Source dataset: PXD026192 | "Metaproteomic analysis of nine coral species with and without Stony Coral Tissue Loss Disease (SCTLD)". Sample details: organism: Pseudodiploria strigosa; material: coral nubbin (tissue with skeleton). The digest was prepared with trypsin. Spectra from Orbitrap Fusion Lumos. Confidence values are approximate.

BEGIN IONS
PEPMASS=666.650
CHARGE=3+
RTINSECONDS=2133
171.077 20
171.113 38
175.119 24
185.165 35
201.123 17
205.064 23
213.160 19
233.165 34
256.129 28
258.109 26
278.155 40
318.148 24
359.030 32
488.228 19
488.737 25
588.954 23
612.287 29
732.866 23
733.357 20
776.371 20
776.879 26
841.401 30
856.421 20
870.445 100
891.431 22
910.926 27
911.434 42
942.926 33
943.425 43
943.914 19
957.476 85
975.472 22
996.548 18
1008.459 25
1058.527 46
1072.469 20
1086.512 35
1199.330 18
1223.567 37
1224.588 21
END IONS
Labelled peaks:
mz,ion
171.113,b2
278.155,y2
318.148,b3
612.287,y10++
732.866,y13++
776.371,y14++
776.879,y14++ M+1
856.421,y7
910.926,y17-CH4SO++
911.434,y17-CH4SO++ M+1
942.926,y17++
943.425,y17++ M+1
957.476,y8
1086.512,y9
1223.567,y10
Shortlist: {"LGM(ox)ESAGIHETTYNSIMK": "50%", "IGM(ox)ESAGIHETTYNSIMK": "50%"}
I/L variants: identical fragment masses.